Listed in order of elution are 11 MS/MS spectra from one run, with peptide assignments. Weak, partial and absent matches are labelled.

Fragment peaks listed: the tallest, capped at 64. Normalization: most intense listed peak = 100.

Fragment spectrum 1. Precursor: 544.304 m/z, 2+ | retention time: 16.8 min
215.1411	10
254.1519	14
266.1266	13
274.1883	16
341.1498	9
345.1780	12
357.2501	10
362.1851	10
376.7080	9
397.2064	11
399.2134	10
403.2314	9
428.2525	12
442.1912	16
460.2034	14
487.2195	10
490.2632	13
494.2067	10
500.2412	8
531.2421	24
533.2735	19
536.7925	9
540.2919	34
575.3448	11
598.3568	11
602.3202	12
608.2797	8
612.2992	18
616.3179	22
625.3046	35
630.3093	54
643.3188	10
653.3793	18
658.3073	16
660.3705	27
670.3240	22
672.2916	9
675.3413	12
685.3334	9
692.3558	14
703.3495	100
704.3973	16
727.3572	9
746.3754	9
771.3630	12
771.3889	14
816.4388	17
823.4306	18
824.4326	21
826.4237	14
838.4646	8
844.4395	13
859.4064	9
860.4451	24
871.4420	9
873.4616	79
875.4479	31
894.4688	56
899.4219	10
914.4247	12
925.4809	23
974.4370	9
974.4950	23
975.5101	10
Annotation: none made
Best candidate: not identified

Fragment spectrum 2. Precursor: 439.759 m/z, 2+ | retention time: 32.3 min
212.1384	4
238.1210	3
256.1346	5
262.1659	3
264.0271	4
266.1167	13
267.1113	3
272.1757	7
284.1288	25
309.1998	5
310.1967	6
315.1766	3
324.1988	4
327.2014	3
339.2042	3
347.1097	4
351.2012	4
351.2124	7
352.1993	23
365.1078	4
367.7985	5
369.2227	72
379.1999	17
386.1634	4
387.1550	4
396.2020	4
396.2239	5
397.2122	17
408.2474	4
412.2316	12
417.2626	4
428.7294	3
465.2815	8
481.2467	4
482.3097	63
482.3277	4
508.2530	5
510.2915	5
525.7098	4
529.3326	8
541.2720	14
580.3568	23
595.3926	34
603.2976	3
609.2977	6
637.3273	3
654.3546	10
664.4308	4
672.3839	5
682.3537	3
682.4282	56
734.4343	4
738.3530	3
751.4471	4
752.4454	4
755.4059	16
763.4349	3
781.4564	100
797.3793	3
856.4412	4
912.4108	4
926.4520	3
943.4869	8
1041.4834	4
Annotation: y2 +PR = 272.1757 | y3 +P = 369.2227 | y4 +L = 482.3097 | y5 +L = 595.3926 | b3 +DAP = 284.1288 | b4 +L = 397.2122 | b5 +L = 510.2915 | y3-H2O = 351.2124 | y3-NH3 = 352.1993 | y4-NH3 = 465.2815 | b3-H2O = 266.1167 | b4-H2O = 379.1999
Best candidate: DAPLLPPR
Certainty: 95%
Not ruled out: n/a
Modifications: none
Monoisotopic mass: 877.5022 Da
Intensity explained: 41%
Bond coverage: 4 of 7
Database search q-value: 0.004

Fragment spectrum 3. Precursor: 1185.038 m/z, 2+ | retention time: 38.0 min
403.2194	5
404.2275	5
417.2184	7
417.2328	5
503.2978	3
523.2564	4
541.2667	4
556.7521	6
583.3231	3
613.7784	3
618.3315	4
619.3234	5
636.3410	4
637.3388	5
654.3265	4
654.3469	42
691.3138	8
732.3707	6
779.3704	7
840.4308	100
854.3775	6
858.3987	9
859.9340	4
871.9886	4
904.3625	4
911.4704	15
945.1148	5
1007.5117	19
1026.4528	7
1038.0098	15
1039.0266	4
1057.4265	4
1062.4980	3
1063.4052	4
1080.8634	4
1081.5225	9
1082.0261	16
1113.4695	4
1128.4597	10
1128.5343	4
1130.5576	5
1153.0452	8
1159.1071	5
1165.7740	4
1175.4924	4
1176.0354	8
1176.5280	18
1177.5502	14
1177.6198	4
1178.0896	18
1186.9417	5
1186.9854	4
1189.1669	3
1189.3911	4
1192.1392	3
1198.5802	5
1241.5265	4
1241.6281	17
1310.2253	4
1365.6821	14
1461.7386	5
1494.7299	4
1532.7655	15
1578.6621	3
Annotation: y4 = 503.2978 | y5 +D = 618.3315 | y6 +N = 732.3707 | y9 +SC(+47.98)S = 1057.4265 | y10 +A = 1128.4597 | y11 +I = 1241.5265 | b3 +M(+15.99)VR = 403.2194 | b10 = 1128.5343 | b11 +I = 1241.6281 | prec-CH4SO++ = 1153.0452 | prec-H2O++ = 1176.0354 | prec-NH3++ = 1176.5280
Best candidate: M(+15.99)VRPNQDGTLIASC(+47.98)SNDQTVR
Certainty: 35%
Not ruled out: n/a

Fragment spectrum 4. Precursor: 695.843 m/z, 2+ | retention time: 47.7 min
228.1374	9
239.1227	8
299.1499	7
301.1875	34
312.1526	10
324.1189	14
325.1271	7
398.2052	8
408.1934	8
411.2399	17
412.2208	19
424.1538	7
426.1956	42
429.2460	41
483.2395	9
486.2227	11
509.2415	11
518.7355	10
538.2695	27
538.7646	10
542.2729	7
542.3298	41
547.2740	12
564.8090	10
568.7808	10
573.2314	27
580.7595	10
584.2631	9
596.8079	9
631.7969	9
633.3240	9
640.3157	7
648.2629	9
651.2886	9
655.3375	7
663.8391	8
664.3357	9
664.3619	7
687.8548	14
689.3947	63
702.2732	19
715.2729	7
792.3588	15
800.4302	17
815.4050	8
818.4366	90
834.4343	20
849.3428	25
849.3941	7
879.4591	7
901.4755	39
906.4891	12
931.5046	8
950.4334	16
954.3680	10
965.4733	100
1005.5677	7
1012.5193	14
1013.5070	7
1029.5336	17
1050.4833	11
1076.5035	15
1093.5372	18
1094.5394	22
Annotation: y3 +GPK = 301.1875 | y4 +Q = 429.2460 | y5 +I = 542.3298 | y6 +F = 689.3947 | y7 +E = 818.4366 | b5 = 573.2314 | b6 +E = 702.2732 | b7 +F = 849.3428 | y4-NH3 = 412.2208 | y7-H2O = 800.4302
Best candidate: (+27.99)-ADVQMEFIQGPK
Certainty: 30%
Not ruled out: n/a

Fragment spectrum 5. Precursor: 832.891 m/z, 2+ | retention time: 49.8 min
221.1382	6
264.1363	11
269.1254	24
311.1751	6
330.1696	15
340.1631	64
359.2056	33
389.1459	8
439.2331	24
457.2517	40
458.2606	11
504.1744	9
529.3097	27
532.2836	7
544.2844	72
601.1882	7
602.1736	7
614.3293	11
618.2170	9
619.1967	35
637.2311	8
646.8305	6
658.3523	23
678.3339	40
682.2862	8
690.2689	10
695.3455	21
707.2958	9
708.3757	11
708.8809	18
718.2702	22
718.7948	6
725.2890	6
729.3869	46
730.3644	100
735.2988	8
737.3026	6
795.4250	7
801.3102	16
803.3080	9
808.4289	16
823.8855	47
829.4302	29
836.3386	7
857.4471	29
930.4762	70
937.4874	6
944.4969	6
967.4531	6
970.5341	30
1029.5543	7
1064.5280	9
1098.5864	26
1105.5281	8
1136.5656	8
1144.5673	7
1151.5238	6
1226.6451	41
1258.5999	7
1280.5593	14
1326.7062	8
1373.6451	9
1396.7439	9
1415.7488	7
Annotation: y4 = 457.2517 | y5 +S = 544.2844 | y6 +W = 730.3644 | y7 +V = 829.4302 | y8 +T = 930.4762 | y9 +V = 1029.5543 | y10 +D = 1144.5673 | y11 +N = 1258.5999 | y12 +D = 1373.6451 | b6 = 735.2988 | b7 +T = 836.3386 | y12-H2O++ = 678.3339 | b3-H2O = 389.1459 | b4-NH3 = 504.1744 | b5-H2O = 618.2170 | b5-NH3 = 619.1967 | b6-NH3 = 718.2702 | a2 = 264.1363 | a6 = 707.2958 | prec-H2O++ = 823.8855
Best candidate: QYDNDVTVWSPQGR
Certainty: 99%
Not ruled out: n/a
Modifications: none
Monoisotopic mass: 1663.7590 Da
Intensity explained: 45%
Bond coverage: 9 of 13
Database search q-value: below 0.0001

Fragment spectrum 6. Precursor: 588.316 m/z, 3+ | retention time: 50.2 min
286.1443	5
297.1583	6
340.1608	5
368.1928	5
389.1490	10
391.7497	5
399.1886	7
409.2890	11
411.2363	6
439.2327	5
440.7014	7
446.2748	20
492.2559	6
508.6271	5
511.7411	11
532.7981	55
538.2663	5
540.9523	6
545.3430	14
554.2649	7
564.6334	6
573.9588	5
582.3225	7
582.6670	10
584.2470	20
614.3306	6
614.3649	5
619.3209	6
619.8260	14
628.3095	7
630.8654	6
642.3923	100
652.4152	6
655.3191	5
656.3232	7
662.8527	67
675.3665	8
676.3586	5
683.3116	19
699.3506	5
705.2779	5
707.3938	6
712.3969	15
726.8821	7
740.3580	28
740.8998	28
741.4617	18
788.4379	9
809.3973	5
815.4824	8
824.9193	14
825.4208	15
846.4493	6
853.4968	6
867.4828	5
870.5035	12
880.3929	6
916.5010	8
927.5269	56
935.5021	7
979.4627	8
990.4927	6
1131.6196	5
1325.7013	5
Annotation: y4 = 446.2748 | y5 +V = 545.3430 | y6 +P = 642.3923 | y7 +V = 741.4617 | y8 +E = 870.5035 | y9 +G = 927.5269 | y10++ +H = 532.7981 | y11++ +Y = 614.3306 | y12++ +P = 662.8527 | y13++ +V = 712.3969 | y14++ +G = 740.8998 | y16+++ +S(-18.01)A = 540.9523 | y17++ +A = 846.4493 | y17+++ = 564.6334 | b5 = 340.1608 | b6 +V = 439.2327 | b8 +PY = 699.3506 | b11++ +HGE = 511.7411 | a6 = 411.2363 | int S(-18.01)AGV = 297.1583 | int PYHGE = 584.2470
Best candidate: AAS(-18.01)AGVPYHGEVPVSLAR
Certainty: 85%
Not ruled out: n/a
Modifications: dehydration on S3
Monoisotopic mass: 1761.9162 Da
Intensity explained: 58%
Bond coverage: 13 of 17
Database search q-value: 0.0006

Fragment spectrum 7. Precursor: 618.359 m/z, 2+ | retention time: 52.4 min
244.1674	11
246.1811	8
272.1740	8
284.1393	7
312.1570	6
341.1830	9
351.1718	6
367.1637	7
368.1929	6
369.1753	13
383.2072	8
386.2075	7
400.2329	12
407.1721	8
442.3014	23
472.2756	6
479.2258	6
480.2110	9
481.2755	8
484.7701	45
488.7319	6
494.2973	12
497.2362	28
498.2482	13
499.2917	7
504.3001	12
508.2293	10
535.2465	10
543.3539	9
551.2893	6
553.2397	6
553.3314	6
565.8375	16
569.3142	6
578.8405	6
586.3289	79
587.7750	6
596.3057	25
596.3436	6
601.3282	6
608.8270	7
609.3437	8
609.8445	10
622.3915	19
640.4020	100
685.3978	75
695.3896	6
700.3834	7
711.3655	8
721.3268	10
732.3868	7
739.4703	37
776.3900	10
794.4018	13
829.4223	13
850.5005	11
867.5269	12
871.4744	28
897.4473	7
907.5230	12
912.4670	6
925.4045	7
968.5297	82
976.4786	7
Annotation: y2 +VK = 246.1811 | y4 +PV = 442.3014 | y5 +T = 543.3539 | y6 +P = 640.4020 | y7 +V = 739.4703 | y8 +Q = 867.5269 | y10++ +T(-18.01)G = 504.3001 | b3 +DLT(-18.01) = 312.1570 | b4 +G = 369.1753 | b5 +Q = 497.2362 | b6 +V = 596.3057 | b8 +PT = 794.4018 | y6-H2O = 622.3915 | y8-NH3 = 850.5005 | y9-NH3 = 907.5230 | b4-H2O = 351.1718 | b5-H2O = 479.2258 | b5-NH3 = 480.2110 | b8-H2O = 776.3900 | a4 = 341.1830 | prec-H2O++ = 609.3437 | prec-NH3++ = 609.8445 | int T(-18.01)GQV = 368.1929 | int PTPVV = 494.2973
Best candidate: DLT(-18.01)GQVPTPVVK
Certainty: 70%
Not ruled out: D(-18.01)LTGQVPTPVVK (prob. 15%)

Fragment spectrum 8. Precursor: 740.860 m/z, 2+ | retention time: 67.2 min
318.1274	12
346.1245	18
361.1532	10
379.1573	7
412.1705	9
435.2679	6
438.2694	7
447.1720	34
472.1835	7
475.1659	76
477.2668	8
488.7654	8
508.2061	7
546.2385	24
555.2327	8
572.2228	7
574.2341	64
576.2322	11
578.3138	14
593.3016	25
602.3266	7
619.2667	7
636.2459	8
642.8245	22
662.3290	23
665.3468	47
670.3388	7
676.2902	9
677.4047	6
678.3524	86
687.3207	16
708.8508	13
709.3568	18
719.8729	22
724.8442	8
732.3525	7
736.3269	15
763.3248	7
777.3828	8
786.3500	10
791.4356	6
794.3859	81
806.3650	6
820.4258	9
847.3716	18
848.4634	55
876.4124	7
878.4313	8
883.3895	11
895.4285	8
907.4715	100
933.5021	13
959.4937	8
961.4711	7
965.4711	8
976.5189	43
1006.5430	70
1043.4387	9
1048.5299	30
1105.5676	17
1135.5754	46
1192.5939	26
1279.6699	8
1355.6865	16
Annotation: y4 = 477.2668 | y5 +T = 578.3138 | y6 +S = 665.3468 | y7 +E = 794.3859 | y8 +L = 907.4715 | y9 +V = 1006.5430 | y10 +E = 1135.5754 | b2 +(+27.99)-MW = 346.1245 | b3 +E = 475.1659 | b4 +V = 574.2341 | b5 +L = 687.3207 | a2 = 318.1274 | a3 = 447.1720 | a4 = 546.2385
Best candidate: (+27.99)-MWEVLESTTQTK
Certainty: 85%
Not ruled out: n/a
Modifications: formylation on the N-terminus
Monoisotopic mass: 1479.6915 Da
Intensity explained: 46%
Bond coverage: 7 of 11
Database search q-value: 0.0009

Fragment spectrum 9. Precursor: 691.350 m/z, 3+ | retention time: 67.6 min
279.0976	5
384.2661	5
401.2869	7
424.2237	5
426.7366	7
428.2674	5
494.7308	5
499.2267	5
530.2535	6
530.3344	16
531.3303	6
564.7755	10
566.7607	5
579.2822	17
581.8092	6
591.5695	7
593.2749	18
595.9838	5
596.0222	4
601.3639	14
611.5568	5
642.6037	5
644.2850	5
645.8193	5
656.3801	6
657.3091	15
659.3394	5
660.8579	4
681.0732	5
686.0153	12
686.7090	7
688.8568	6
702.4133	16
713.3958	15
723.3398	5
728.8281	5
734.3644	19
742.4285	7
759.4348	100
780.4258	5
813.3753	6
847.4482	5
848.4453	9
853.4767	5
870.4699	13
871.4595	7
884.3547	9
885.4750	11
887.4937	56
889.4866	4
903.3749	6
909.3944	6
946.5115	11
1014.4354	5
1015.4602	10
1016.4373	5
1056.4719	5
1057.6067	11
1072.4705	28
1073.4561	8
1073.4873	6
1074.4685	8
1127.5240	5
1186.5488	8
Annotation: y3 +LLR = 401.2869 | y4 +E = 530.3344 | y5 +A = 601.3639 | y6 +T = 702.4133 | y7 +G = 759.4348 | y8 +Q = 887.4937 | y10 +GL = 1057.6067 | b2 +YD = 279.0976 | b10 = 1072.4705 | b11++ +L = 593.2749 | b12++ +Q = 657.3091 | y8-NH3 = 870.4699 | b8-H2O = 884.3547 | b9-H2O++ = 499.2267
Best candidate: YDVQHN(+0.98)GSLGLQGTAELLR
Certainty: 95%
Not ruled out: n/a
Modifications: deamidation on N6
Monoisotopic mass: 2071.0334 Da
Intensity explained: 48%
Bond coverage: 9 of 18

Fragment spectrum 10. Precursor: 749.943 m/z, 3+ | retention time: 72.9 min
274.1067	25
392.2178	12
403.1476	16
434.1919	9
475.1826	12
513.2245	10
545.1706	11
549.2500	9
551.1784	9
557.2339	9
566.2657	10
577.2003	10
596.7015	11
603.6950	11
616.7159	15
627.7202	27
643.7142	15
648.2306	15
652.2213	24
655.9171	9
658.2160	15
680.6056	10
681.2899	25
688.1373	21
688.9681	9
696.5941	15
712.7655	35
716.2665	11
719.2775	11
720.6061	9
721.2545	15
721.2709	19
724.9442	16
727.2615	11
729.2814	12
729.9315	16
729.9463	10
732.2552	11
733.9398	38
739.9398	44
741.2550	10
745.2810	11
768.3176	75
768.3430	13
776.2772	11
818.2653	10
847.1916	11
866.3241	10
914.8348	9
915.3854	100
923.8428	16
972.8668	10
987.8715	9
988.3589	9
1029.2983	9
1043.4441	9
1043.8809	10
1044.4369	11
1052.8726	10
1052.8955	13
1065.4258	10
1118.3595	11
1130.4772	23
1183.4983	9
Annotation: y4 = 392.2178 | y5 +C(+71.04) = 566.2657 | y6 +D = 681.2899 | y7 +S = 768.3176 | y8 +F = 915.3854 | y9 +Q = 1043.4441 | y10 +S = 1130.4772 | y17++ = 987.8715 | b3 +SGE = 274.1067 | b4 +E = 403.1476 | b7 +D(+52.91)FE = 847.1916 | b10 +SLA = 1118.3595 | y9-H2O++ = 513.2245 | y10-NH3++ = 557.2339 | y11-H2O = 1183.4983 | y16-NH3++ = 914.8348 | y18-NH3++ = 1043.8809 | b9-H2O = 1029.2983
Best candidate: SGEEDFESLASQFSDC(+71.04)SSAK with an iron(III) ion in place of three protons (+52.911 Da); the site is not settled
Certainty: 90%
Not ruled out: n/a

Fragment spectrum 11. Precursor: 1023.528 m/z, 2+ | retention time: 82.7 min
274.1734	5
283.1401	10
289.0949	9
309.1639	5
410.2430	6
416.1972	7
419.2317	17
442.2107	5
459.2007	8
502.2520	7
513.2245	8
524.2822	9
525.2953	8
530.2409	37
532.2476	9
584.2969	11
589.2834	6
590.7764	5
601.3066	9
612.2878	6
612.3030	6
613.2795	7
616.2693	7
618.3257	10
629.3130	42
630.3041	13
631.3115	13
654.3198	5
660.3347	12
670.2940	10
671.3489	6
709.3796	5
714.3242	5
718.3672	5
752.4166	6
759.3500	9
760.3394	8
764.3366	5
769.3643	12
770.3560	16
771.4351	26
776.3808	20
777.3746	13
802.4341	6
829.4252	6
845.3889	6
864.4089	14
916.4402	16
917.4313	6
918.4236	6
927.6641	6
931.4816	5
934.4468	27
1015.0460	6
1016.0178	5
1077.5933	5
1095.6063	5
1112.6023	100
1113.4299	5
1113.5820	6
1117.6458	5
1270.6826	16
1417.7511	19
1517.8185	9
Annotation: y4 = 419.2317 | y8 = 771.4351 | y11 +PPF = 1112.6023 | y13 +SA = 1270.6826 | y14 +F = 1417.7511 | y14++ = 709.3796 | b2 +NC(+71.04) = 289.0949 | b4 +VA = 459.2007 | b5 +A = 530.2409 | b6 +V = 629.3130 | b7 +F = 776.3808 | b9 +SA = 934.4468 | b6-NH3 = 612.2878 | b7-NH3 = 759.3500 | b8-H2O = 845.3889 | b9-H2O = 916.4402 | b9-NH3 = 917.4313 | int PAAIG = 410.2430 | int C(+71.04)VAA = 416.1972
Best candidate: NC(+71.04)VAAVFSAPPFPAAIGSQK
Certainty: 90%
Not ruled out: n/a
Modifications: propionamide on C2
Monoisotopic mass: 2045.0404 Da
Intensity explained: 53%
Bond coverage: 8 of 19
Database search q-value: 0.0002

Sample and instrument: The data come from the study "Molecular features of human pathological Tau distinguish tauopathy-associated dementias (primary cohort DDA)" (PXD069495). Material from Homo sapiens was analysed. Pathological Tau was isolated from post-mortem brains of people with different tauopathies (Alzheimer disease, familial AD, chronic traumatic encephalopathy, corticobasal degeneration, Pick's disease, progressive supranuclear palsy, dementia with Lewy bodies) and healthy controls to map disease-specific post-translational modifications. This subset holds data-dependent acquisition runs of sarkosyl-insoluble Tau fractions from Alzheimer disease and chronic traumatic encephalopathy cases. The sample: material: cerebral cortex; clinical group: chronic traumatic encephalopathy; extract: sarkosyl-insoluble fraction. Proteolysis was carried out with trypsin. Tandem mass spectra were obtained on timsTOF Pro.